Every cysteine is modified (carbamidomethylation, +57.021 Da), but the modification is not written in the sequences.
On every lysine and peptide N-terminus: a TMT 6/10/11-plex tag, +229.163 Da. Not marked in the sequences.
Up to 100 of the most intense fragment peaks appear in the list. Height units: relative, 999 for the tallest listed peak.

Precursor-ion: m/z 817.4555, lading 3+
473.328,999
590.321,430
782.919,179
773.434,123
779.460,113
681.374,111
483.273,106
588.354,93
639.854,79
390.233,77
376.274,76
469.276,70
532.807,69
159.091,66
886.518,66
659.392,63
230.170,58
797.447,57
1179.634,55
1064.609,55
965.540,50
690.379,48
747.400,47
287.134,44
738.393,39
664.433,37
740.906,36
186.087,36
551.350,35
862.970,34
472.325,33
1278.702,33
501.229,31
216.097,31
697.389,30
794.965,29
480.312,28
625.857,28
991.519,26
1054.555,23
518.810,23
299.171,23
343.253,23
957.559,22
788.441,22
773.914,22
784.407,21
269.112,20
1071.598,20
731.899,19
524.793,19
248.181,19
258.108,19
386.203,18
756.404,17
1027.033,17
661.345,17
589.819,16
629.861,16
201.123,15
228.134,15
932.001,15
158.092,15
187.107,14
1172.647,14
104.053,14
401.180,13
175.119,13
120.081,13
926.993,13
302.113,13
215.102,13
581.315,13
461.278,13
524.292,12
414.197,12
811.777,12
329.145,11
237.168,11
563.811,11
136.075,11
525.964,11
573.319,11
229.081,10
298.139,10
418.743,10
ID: LHALDWVDVTNALNADPK (secure)
Mods: only the fixed ones | Theoretical neutral mass: 2449.3371 Da | Error: +3.1 ppm | Cleavages seen: 17 of 17 | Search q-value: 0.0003 | From protein: Periplasmic [NiFe] hydrogenase large subunit (DQK91_07035, A0A6P1ZIP9) | Protein's organism: Oceanidesulfovibrio marinus
Fragment matches: internal-NA-CO = 158.09; Imm-W = 159.09; internal-NA = 186.09; internal-VD-CO = 187.11; internal-VT = 201.12; internal-VD = 215.10; internal-TN = 216.10; internal-LN = 228.13; intact tag = 230.17; y2^2+ = 237.17; internal-TNA = 287.13; internal-NAL = 299.17; internal-DW = 302.11; b1 = 343.25; y1 = 376.27; internal-VTNA = 386.20; b5^2+ = 390.23; internal-DWV = 401.18; internal-LNAD = 414.20; y2 = 473.33; b2 = 480.31; b6^2+ = 483.27; b7^2+ = 532.81; b3 = 551.35; b8-H2O^2+ = 581.32; y3 = 588.35; b8^2+ = 590.32; b9^2+ = 639.85; y4 = 659.39; b4 = 664.43; b10-H2O^2+ = 681.37; b10^2+ = 690.38; b11-H2O^2+ = 738.39; b11^2+ = 747.40; y5-NH3 = 756.40; y5 = 773.43; b12-H2O^2+ = 773.91; b5 = 779.46; b12^2+ = 782.92; p-NH3^3+ = 811.78; y6 = 886.52; b15^2+ = 932.00; y7 = 957.56; b6 = 965.54; y17^2+ = 1054.56; b7 = 1064.61; y8 = 1071.60; y9 = 1172.65; b8 = 1179.63; b9 = 1278.70

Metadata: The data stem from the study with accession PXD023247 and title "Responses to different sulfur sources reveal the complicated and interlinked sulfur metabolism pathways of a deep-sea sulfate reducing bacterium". Material from Oceanidesulfovibrio marinus was analysed. Recorded for this sample: run type: fraction series; strain: CS1; material: cells. Proteolysis was carried out with trypsin. Fragmentation: HCD; instrument: Q Exactive Plus.